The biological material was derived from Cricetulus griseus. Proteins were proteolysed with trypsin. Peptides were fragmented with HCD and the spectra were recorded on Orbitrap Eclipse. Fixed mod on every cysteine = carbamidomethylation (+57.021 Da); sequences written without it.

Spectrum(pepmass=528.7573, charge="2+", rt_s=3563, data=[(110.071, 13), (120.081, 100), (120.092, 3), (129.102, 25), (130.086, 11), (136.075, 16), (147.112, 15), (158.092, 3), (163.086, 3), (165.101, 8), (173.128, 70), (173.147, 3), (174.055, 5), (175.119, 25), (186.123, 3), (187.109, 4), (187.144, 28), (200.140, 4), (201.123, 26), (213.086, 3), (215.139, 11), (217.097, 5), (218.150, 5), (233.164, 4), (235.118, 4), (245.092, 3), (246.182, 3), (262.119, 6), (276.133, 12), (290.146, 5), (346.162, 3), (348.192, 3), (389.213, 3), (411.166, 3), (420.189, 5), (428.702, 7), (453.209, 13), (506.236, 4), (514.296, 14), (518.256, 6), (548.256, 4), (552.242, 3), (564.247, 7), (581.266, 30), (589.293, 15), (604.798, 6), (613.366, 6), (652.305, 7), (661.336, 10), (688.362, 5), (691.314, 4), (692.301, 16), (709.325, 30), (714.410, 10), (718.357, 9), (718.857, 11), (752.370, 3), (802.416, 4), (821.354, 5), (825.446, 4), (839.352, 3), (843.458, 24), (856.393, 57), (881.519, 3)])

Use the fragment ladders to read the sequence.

The 2+ precursor at m/z 528.7573 corresponds to a neutral mass of 1055.500 Da.

In the y series, reading runs from the C-terminus and begins at water plus a proton (19.018):
y1 175.119: +156.101 = R
y2 290.146: +115.027 = D
y3 453.209: +163.063 = Y
y4 581.266: +128.057 = Q
y5 709.325: +128.059 = Q
y6 856.393: +147.068 = F
Remainder from the last y ion to MH+: 200.11 = possibly L/I + S, or T + V (order not shown)

b-ion ladder, read starting at the N-terminus, from a single proton (1.007):
b2 201.123: +200.116 = possibly L/I + S, or T + V (order not shown)
b3 348.192: +147.069 = F

The steps fix {200.116}FQQYDR, where a mass stands for residues that they leave open.

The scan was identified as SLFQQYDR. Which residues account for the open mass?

The gap of 200.116 is SL, calculated 200.116.
The whole peptide comes to 1055.504 Da, against 1055.500 measured.

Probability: 0.99
Interpreted peaks:
| m/z | ion |
|---|---|
| 175.119 | y1 +R |
| 290.146 | y2 +D |
| 453.209 | y3 +Y |
| 581.266 | y4 +Q |
| 709.325 | y5 +Q |
| 856.393 | y6 +F |
| 428.702 | y6++ |
| 201.123 | b2 +SL |
| 348.192 | b3 +F |
| 158.092 | y1-NH3 |
| 691.314 | y5-H2O |
| 692.301 | y5-NH3 |
| 346.162 | y5-H2O++ |
| 420.189 | y6-NH3++ |
| 173.128 | a2 |
| 276.133 | internal FQ |
| 120.081 | imm. F |
| 136.075 | imm. Y |
Looks chimeric with: DHASIQMNVAEVDR [z=3] - y3 389.213, y4 518.256, y5 589.293, b6 652.305, y6 688.362